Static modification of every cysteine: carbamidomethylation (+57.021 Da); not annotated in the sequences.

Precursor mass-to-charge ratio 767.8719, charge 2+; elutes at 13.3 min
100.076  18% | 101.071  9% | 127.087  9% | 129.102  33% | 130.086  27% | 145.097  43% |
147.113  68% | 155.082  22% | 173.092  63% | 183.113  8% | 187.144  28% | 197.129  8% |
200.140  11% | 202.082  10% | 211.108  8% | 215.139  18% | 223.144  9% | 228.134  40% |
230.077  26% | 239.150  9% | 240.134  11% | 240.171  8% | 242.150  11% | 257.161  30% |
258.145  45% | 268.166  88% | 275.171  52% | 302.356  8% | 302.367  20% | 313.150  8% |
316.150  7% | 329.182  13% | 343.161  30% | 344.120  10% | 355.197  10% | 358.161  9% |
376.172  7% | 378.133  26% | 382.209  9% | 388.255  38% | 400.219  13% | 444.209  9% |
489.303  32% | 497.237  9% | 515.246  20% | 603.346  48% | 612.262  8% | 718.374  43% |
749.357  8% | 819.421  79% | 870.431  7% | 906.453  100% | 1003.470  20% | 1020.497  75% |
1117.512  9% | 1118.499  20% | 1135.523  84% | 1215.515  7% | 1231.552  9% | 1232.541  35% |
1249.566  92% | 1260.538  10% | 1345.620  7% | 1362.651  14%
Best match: ATLNDNSTDNTLQK
Posterior probability: 99%
Competing matches: none
Modified residues: none
Precursor mass error: +1.4 ppm
Measured neutral mass: 1533.729 Da
Residues whose order the peaks leave open: A1-T2
Fragment matches: {"906.45": "y8", "1249.57": "y11", "268.17": "b3-H2O", "1135.52": "y10", "819.42": "y7", "1020.50": "y9", "147.11": "y1", "173.09": "b2", "275.17": "y2", "603.35": "y5", "258.15": "y2-NH3", "145.10": "a2", "718.37": "y6", "228.13": "int LN", "388.26": "y3", "1232.54": "y11-NH3", "129.10": "y1-H2O", "489.30": "y4", "257.16": "y2-H2O", "343.16": "int LND", "187.14": "int TL-CO", "130.09": "y1-NH3", "230.08": "int ND", "155.08": "b2-H2O", "515.25": "b5", "1003.47": "y9-NH3", "1118.50": "y10-NH3", "215.14": "int TL", "1362.65": "y12", "400.22": "b4", "329.18": "int TLN", "200.14": "int LN-CO", "242.15": "int LQ", "202.08": "int NS", "344.12": "int NDN", "1231.55": "y11-H2O", "101.07": "Imm-Q", "1117.51": "y10-H2O", "382.21": "b4-H2O", "497.24": "b5-H2O", "444.21": "int TLND", "197.13": "int TL-H2O", "612.26": "b6-NH3", "1345.62": "y12-NH3"}

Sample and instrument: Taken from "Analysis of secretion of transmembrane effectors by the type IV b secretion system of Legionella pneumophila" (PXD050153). Origin (species): Legionella pneumophila. Protein cleavage by trypsin. Instrument = Q Exactive; fragmentation = HCD.